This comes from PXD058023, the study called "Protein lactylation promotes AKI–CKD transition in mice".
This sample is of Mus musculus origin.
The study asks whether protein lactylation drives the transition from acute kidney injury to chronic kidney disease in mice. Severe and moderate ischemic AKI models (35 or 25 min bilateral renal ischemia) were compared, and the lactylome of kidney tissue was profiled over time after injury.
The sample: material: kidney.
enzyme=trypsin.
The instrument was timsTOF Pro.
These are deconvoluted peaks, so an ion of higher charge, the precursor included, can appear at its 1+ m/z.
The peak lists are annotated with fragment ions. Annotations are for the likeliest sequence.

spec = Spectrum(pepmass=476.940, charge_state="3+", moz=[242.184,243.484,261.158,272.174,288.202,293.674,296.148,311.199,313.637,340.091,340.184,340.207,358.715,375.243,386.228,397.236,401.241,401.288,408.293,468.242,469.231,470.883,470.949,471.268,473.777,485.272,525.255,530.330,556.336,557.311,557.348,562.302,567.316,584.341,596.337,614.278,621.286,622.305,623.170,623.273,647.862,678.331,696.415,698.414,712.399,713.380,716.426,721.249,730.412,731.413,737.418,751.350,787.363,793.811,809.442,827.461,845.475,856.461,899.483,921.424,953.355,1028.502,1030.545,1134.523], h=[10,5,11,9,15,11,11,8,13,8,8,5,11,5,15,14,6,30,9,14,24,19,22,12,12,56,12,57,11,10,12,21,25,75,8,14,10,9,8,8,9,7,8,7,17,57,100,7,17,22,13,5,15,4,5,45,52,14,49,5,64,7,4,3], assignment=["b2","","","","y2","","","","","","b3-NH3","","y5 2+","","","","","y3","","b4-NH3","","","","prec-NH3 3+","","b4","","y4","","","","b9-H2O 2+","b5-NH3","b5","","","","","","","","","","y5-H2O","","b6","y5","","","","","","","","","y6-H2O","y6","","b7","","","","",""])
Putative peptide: KLDQVEK(cm)ELLR (0.75)
Measured neutral mass: 1427.798 Da